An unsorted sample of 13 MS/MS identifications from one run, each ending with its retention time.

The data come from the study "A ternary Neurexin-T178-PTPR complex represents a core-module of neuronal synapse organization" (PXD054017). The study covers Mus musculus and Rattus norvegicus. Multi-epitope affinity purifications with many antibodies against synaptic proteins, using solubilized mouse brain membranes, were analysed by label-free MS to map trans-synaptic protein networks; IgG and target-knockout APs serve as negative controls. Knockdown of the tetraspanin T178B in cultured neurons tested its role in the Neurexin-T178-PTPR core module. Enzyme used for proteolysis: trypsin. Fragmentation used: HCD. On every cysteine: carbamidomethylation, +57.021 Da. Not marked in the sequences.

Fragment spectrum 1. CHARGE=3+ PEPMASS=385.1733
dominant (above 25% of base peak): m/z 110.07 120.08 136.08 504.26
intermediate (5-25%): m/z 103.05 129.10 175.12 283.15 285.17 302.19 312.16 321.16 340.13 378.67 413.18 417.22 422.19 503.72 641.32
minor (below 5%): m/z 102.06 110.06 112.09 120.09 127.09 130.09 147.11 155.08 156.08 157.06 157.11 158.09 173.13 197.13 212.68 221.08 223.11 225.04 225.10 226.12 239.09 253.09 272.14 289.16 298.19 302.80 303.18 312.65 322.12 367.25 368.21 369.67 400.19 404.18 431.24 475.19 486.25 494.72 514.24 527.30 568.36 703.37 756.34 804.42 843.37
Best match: FYSDHSQNR 99%
Peak identities: {"Imm-H": 110.07, "Imm-R-NH3": 112.09, "Imm-F": 120.08, "Imm-Y": 136.08, "y(1)-H2O": 157.11, "y(1)-NH3": 158.09, "y(1)": 175.12, "HS internal": 225.10, "DH internal": 253.09, "y(2)-NH3": 272.14, "a(2)": 283.15, "y(2)": 289.16, "y(5)-H2O(2+)": 312.16, "y(5)-NH3(2+)": 312.65, "y(5)(2+)": 321.16, "SDH-H2O internal": 322.12, "SDH internal": 340.13, "y(6)-H2O(2+)": 369.67, "y(6)(2+)": 378.67, "y(3)-NH3": 400.19, "y(7)-H2O(2+)": 413.18, "y(3)": 417.22, "y(7)(2+)": 422.19, "y(4)-H2O": 486.25, "y(8)-H2O(2+)": 494.72, "y(8)(2+)": 503.72, "y(4)": 504.26, "y(5)": 641.32, "y(6)": 756.34, "y(7)": 843.37}
RT: 17.0 min

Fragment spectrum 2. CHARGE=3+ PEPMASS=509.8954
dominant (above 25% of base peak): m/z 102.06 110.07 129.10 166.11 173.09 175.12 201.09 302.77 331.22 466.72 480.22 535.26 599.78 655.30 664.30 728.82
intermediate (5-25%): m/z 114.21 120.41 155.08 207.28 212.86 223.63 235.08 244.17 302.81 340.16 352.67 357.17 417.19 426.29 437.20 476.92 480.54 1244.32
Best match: AEEEHVEEEDRR 99%
Peak identities: {"Imm-E": 102.06, "Imm-H": 110.07, "y(2)(2+)": 166.11, "a(2)": 173.09, "y(1)": 175.12, "b(2)": 201.09, "y(3)(2+)": 223.63, "y(2)": 331.22, "y(5)(2+)": 352.67, "y(6)(2+)": 417.19, "y(7)(2+)": 466.72, "y(8)(2+)": 535.26, "y(9)(2+)": 599.78, "y(10)-H2O(2+)": 655.30, "y(10)(2+)": 664.30, "y(11)(2+)": 728.82}
RT: 16.3 min

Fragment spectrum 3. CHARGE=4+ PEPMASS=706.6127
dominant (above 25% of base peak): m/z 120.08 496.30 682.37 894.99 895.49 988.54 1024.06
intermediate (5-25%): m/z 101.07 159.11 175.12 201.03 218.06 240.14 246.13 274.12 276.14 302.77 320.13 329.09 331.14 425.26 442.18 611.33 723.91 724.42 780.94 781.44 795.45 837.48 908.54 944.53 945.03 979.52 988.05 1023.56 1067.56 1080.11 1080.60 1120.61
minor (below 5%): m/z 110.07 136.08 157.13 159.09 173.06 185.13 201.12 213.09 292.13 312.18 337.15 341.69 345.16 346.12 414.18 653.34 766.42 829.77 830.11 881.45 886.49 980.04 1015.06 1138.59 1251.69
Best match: DGFQGCLASVDLNGRLPDLIADALHR 99%
Peak identities: {"Imm-Q": 101.07, "Imm-H": 110.07, "Imm-F": 120.08, "LA-CO internal": 157.13, "b(2)": 173.06, "y(1)": 175.12, "LA internal": 185.13, "PD internal": 213.09, "GC internal": 218.06, "CL-CO internal": 246.13, "CL internal": 274.12, "FQ internal": 276.14, "a(3)": 292.13, "y(2)": 312.18, "b(3)": 320.13, "GCL internal": 331.14, "y(6)(2+)": 341.69, "CLA internal": 345.16, "QGC internal": 346.12, "y(3)": 425.26, "y(4)": 496.30, "y(5)": 611.33, "y(6)": 682.37, "y(13)(2+)": 723.91, "y(13)(2+) iso1": 724.42, "y(14)(2+)": 780.94, "y(14)(2+) iso1": 781.44, "y(7)": 795.45, "y(15)(2+)": 837.48, "y(16)-NH3(2+)": 886.49, "y(16)(2+)": 894.99, "y(16)(2+) iso1": 895.49, "y(8)": 908.54, "y(17)(2+)": 944.53, "y(17)(2+) iso1": 945.03, "y(18)-NH3(2+)": 979.52, "y(18)(2+)": 988.05, "y(18)(2+) iso1": 988.54, "y(19)-NH3(2+)": 1015.06, "y(9)": 1023.56, "y(20)(2+)": 1080.11, "y(10)": 1120.61}
RT: 72.9 min

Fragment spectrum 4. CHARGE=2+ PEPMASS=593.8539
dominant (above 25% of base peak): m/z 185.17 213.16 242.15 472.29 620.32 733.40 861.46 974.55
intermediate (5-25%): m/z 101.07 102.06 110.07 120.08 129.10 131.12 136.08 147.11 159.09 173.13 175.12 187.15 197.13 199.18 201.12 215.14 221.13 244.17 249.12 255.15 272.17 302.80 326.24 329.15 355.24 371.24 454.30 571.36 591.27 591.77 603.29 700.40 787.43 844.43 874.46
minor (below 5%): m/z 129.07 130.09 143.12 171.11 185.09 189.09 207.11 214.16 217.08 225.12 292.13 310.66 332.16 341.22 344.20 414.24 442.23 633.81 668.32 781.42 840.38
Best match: VIIQLPAYGGR 99%
Peak identities: {"Imm-Q": 101.07, "Imm-Y": 136.08, "y(1)": 175.12, "a(2)": 185.17, "b(2)": 213.16, "IQ internal": 242.15, "AYG internal": 292.13, "y(6)(2+)": 310.66, "b(3)": 326.24, "PAY internal": 332.16, "IIQ internal": 355.24, "b(4)": 454.30, "y(6)-NH3": 603.29, "y(6)": 620.32, "y(7)": 733.40, "y(8)-NH3": 844.43, "y(8)": 861.46, "y(9)": 974.55}
RT: 55.0 min

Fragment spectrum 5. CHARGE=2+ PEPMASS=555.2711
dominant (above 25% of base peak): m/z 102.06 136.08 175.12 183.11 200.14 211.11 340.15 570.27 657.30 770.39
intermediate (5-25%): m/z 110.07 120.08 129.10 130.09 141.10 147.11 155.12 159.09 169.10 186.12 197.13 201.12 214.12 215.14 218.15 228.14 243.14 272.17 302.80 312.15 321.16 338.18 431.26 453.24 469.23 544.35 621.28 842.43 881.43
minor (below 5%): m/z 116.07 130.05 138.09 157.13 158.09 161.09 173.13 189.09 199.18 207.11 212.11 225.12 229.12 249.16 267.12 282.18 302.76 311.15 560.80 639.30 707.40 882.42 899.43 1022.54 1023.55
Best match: [Gln->pyro-Glu]-QVELSTMYR 99%
Peak identities: {"Imm-E": 102.06, "Imm-Y": 136.08, "y(1)-NH3": 158.09, "ST-CO internal": 161.09, "LS-CO internal": 173.13, "y(1)": 175.12, "a(2)": 183.11, "ST internal": 189.09, "LS internal": 201.12, "b(2)": 211.11, "EL-CO internal": 215.14, "EL-H2O internal": 225.12, "VE internal": 229.12, "EL internal": 243.14, "a(3)": 312.15, "y(2)-NH3": 321.16, "y(2)": 338.18, "b(3)": 340.15, "b(4)": 453.24, "y(3)": 469.23, "y(4)": 570.27, "y(5)-H2O": 639.30, "y(5)": 657.30, "y(6)": 770.39, "y(7)-H2O": 881.43, "y(7)": 899.43}
RT: 55.0 min

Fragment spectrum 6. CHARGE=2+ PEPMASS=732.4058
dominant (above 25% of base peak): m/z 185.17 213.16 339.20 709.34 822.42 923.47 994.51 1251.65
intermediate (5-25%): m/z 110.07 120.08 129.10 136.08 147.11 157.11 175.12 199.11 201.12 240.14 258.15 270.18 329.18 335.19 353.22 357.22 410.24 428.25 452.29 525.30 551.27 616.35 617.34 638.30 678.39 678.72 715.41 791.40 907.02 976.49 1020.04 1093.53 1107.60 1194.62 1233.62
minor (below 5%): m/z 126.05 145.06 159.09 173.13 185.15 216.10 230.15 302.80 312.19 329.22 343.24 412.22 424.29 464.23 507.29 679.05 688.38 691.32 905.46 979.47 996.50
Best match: VIGSIATIASSESTK 99%
Peak identities: {"y(1)-H2O": 129.10, "GS internal": 145.06, "y(1)": 147.11, "SI-CO internal": 173.13, "a(2)": 185.17, "SI internal": 201.12, "b(2)": 213.16, "y(2)-H2O": 230.15, "IGS-H2O internal": 240.14, "IGS internal": 258.15, "b(3)": 270.18, "GSIA internal": 329.18, "a(4)": 329.22, "y(3)": 335.19, "b(4)-H2O": 339.20, "b(4)": 357.22, "b(5)-H2O": 452.29, "y(4)": 464.23, "y(5)": 551.27, "y(6)": 638.30, "y(7)-H2O": 691.32, "y(7)": 709.34, "y(8)": 822.42, "y(9)-H2O": 905.46, "y(9)": 923.47, "y(10)-H2O": 976.49, "y(10)": 994.51, "y(11)": 1107.60, "y(12)": 1194.62, "y(13)-H2O": 1233.62, "y(13)": 1251.65}
RT: 46.5 min

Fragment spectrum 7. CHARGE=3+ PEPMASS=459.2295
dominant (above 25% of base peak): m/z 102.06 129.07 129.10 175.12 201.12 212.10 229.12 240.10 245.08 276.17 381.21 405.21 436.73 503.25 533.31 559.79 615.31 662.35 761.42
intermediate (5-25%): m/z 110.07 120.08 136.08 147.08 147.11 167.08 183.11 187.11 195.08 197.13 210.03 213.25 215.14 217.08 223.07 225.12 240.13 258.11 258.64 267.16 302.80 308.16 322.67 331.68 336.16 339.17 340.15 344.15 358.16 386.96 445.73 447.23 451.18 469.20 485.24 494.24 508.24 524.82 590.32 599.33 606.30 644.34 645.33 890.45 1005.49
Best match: EQLDEVEKETR 99%
Peak identities: {"a(1)": 102.06, "y(1)": 175.12, "LD-CO internal": 201.12, "DE-CO internal": 217.08, "LD internal": 229.12, "b(2)-H2O": 240.10, "DE internal": 245.08, "b(2)": 258.11, "y(4)-NH3(2+)": 258.64, "y(4)(2+)": 267.16, "y(2)": 276.17, "y(5)-H2O(2+)": 322.67, "y(5)(2+)": 331.68, "LDE-H2O internal": 340.15, "DEV internal": 344.15, "LDE internal": 358.16, "y(6)(2+)": 381.21, "y(3)": 405.21, "y(7)-H2O(2+)": 436.73, "y(7)(2+)": 445.73, "b(4)-NH3": 469.20, "y(8)-H2O(2+)": 494.24, "y(8)(2+)": 503.25, "y(4)": 533.31, "y(9)(2+)": 559.79, "y(10)-NH3(2+)": 615.31, "y(5)-H2O": 644.34, "y(5)-NH3": 645.33, "y(5)": 662.35, "y(6)": 761.42, "y(7)": 890.45, "y(8)": 1005.49}
RT: 29.6 min

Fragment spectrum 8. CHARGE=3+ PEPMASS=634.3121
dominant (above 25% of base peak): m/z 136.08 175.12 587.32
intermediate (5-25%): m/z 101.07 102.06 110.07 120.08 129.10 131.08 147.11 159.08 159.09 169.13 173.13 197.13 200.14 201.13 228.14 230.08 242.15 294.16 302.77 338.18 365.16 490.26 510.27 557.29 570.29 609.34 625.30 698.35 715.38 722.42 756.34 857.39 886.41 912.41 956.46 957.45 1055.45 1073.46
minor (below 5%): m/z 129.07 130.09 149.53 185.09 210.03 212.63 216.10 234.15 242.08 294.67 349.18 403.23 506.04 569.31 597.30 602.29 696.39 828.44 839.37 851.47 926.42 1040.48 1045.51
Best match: SAESLHMTSELQPSLDR 99%
Peak identities: {"Imm-Q": 101.07, "Imm-E": 102.06, "Imm-H": 110.07, "a(2)": 131.08, "b(2)": 159.08, "SL-CO internal": 173.13, "y(1)": 175.12, "PS internal": 185.09, "SL internal": 201.13, "LQ internal": 242.15, "y(5)(2+)": 294.16, "SLH internal": 338.18, "y(6)-H2O(2+)": 349.18, "y(3)": 403.23, "y(4)": 490.26, "y(5)-H2O": 569.31, "y(5)-NH3": 570.29, "y(5)": 587.32, "a(6)": 597.30, "b(6)": 625.30, "y(6)-NH3": 698.35, "y(6)": 715.38, "b(7)": 756.34, "b(8)-H2O": 839.37, "b(8)": 857.39, "b(10)-H2O": 1055.45, "b(10)": 1073.46}
RT: 45.9 min

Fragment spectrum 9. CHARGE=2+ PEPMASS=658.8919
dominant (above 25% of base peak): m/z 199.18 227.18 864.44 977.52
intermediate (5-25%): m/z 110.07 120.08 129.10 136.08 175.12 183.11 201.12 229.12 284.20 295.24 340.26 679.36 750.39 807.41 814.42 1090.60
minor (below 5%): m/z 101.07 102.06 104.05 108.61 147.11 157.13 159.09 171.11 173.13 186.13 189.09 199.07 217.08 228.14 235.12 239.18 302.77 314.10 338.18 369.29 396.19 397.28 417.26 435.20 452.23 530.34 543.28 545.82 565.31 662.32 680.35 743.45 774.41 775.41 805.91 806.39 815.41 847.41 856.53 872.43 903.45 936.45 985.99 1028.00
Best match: LLILGGANINYR 99%
Peak identities: {"Imm-Y": 136.08, "LG internal": 171.11, "y(1)": 175.12, "a(2)": 199.18, "b(2)": 227.18, "NI internal": 228.14, "ILG internal": 284.20, "y(2)": 338.18, "b(3)": 340.26, "LILG internal": 397.28, "y(3)-NH3": 435.20, "y(3)": 452.23, "y(4)": 565.31, "y(5)": 679.36, "y(6)": 750.39, "y(7)": 807.41, "y(8)-NH3": 847.41, "y(8)": 864.44, "y(9)": 977.52, "y(10)": 1090.60}
RT: 59.6 min

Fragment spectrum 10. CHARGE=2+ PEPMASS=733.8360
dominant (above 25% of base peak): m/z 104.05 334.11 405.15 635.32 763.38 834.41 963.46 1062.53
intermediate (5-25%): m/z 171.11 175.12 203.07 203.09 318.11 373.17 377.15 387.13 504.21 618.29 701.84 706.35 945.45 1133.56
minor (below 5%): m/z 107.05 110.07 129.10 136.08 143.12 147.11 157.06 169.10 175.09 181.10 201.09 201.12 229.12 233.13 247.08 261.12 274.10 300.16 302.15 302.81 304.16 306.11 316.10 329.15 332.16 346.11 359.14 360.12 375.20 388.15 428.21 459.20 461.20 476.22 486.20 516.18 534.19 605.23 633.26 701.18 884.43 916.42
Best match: SDMAVEAGAPYAER 99%
Peak identities: {"Imm-M": 104.05, "Imm-Y": 136.08, "AV-CO internal": 143.12, "AP internal": 169.10, "AV internal": 171.11, "MA-CO internal": 175.09, "y(1)": 175.12, "EA internal": 201.09, "VE-CO internal": 201.12, "b(2)": 203.07, "MA internal": 203.09, "VE internal": 229.12, "PY-CO internal": 233.13, "DM internal": 247.08, "PY internal": 261.12, "AVE internal": 300.16, "MAV internal": 302.15, "y(2)": 304.16, "a(3)": 306.11, "b(3)-H2O": 316.10, "DMA internal": 318.11, "EAGA internal": 329.15, "APY internal": 332.16, "b(3)": 334.11, "y(3)": 375.20, "a(4)": 377.15, "b(4)-H2O": 387.13, "b(4)": 405.15, "PYAE internal": 461.20, "a(5)": 476.22, "b(5)-H2O": 486.20, "b(5)": 504.21, "y(5)-NH3": 618.29, "b(6)": 633.26, "y(5)": 635.32, "y(6)": 706.35, "y(7)": 763.38, "y(8)": 834.41, "y(9)-H2O": 945.45, "y(9)": 963.46, "y(10)": 1062.53, "y(11)": 1133.56}
RT: 38.3 min

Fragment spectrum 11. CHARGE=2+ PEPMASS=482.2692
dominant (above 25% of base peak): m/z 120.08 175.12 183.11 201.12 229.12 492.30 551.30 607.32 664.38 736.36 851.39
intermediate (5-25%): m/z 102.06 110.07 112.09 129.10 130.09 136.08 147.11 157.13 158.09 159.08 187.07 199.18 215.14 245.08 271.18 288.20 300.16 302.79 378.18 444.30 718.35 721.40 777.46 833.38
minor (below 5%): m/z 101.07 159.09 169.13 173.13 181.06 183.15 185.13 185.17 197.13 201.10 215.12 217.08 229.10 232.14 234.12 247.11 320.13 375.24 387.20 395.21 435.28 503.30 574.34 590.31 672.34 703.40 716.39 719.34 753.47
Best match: DALIGVYGR 99%
Peak identities: {"Imm-R-NH3": 112.09, "Imm-Y": 136.08, "y(1)-NH3": 158.09, "a(2)": 159.08, "y(1)": 175.12, "b(2)": 187.07, "y(2)-NH3": 215.12, "y(2)": 232.14, "b(3)": 300.16, "y(3)-NH3": 378.18, "y(3)": 395.21, "y(5)": 551.30, "y(6)": 664.38, "y(7)": 777.46}
Probable co-eluting peptide: LDEDGFLR/2 at m/z 482.74, with b(2) 229.12, y(2) 288.20, y(3) 435.28, y(4) 492.30, y(5) 607.32, y(6) 736.36, y(7) 851.39
RT: 46.0 min

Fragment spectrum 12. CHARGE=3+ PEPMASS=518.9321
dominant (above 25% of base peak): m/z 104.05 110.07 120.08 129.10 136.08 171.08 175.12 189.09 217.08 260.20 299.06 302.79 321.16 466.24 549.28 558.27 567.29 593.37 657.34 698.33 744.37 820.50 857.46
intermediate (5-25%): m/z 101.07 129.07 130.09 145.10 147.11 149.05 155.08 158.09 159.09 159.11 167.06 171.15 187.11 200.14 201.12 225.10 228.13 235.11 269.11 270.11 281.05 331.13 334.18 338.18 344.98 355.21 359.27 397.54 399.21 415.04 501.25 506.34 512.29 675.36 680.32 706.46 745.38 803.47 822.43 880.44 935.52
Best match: HSLQTMLSVGYYR 99%
Peak identities: {"Imm-Q": 101.07, "Imm-M": 104.05, "Imm-H": 110.07, "Imm-Y": 136.08, "y(1)-NH3": 158.09, "SV-CO internal": 159.11, "y(1)": 175.12, "SV internal": 187.11, "SL internal": 201.12, "b(2)": 225.10, "y(2)-NH3": 321.16, "b(3)": 338.18, "b(4)": 466.24, "y(3)": 501.25, "b(5)-H2O": 549.28, "y(4)": 558.27, "b(5)": 567.29, "y(5)": 657.34, "b(6)-H2O": 680.32, "b(6)": 698.33, "y(6)": 744.37, "y(7)": 857.46, "b(8)-H2O": 880.44}
Probable co-eluting peptide: TDNISFVLK/2 at m/z 518.79, with y(1) 147.11, b(2) 217.08, y(2) 260.20, b(3) 331.13, y(3) 359.27, y(4) 506.34, y(5) 593.37, y(6) 706.46, y(7) 820.50, y(8) 935.52
RT: 52.1 min

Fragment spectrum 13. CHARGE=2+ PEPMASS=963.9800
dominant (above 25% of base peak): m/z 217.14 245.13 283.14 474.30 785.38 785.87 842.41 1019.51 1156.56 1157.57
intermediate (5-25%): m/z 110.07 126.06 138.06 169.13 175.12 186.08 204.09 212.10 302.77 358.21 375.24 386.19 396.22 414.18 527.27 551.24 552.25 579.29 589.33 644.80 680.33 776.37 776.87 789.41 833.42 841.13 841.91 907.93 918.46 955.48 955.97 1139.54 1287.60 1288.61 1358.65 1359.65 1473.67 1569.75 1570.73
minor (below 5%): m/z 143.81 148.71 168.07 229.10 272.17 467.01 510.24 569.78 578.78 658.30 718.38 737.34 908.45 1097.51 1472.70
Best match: IMLPNAMHTEAEDVSLR 99%
Peak identities: {"Imm-H": 110.07, "y(1)": 175.12, "PN internal": 212.10, "a(2)": 217.14, "b(2)": 245.13, "PNA internal": 283.14, "b(3)": 358.21, "y(3)": 375.24, "LPNA internal": 396.22, "PNAM internal": 414.18, "y(4)": 474.30, "PNAMH internal": 551.24, "b(10)(2+)": 569.78, "y(10)(2+)": 578.78, "y(10)(2+) iso1": 579.29, "y(5)": 589.33, "y(6)": 718.38, "y(14)-H2O(2+)": 776.37, "b(14)(2+)": 776.87, "y(14)(2+)": 785.38, "y(14)(2+) iso1": 785.87, "y(7)": 789.41, "y(15)(2+)": 841.91, "b(8)": 908.45, "y(8)": 918.46, "prec-NH3(2+)": 955.48, "prec-NH3(2+) iso1": 955.97, "y(9)": 1019.51, "y(10)-NH3": 1139.54, "y(10)": 1156.56, "y(10) iso1": 1157.57, "y(11)": 1287.60, "y(12)": 1358.65, "y(12) iso1": 1359.65, "y(13)": 1472.70, "y(14)": 1569.75}
RT: 53.2 min